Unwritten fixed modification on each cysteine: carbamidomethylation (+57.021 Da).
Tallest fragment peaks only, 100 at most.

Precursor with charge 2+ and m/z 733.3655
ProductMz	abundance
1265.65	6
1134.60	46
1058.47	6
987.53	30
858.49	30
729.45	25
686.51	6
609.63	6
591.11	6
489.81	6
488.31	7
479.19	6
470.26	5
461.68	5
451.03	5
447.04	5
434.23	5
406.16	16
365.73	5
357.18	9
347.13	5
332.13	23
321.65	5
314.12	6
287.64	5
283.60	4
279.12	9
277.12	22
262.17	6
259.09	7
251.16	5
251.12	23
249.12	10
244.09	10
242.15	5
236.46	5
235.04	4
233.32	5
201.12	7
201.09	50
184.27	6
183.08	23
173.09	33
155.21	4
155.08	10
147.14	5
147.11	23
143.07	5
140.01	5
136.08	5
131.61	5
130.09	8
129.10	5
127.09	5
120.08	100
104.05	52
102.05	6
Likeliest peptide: EAMFEELQDLIK
Assignment confidence: very high
Modifications: none; Elemental formula: C65H104N14O22S; Precursor mass error: -0.4 ppm; Explained intensity: 79%; Neutral mass: 1464.716 Da
Peak annotations: 147.11: y1; 488.31: y4; 729.45: y6; 858.49: y7; 987.53: y8; 1134.60: y9; 1265.65: y10; 201.09: b2; 332.13: b3; 479.19: b4; 129.10: y1-H2O; 130.09: y1-NH3; 183.08: b2-H2O; 314.12: b3-H2O; 102.05: a1; 173.09: a2; 242.15: internal LQ; 244.09: internal QD; 249.12: internal FE-CO; 251.12: internal MF-CO; 259.09: internal EE; 277.12: internal FE; 279.12: internal MF; 357.18: internal LQD; 406.16: internal FEE; 470.26: internal LQDL; 104.05: Imm-M; 120.08: Imm-F

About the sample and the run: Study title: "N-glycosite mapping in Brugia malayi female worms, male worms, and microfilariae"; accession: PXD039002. Source species: Brugia malayi. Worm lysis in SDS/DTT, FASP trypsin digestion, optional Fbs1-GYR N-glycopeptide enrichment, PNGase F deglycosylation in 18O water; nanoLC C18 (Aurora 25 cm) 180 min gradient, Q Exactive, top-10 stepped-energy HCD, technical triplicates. Recorded for this sample: material: whole worms; time: adult female; treatment: PNGase F deglycosylation in 18O water; extract: total tryptic peptides (no enrichment). Protein digestion was performed with trypsin. For these measurements the instrument was Q Exactive and fragmentation was done by HCD.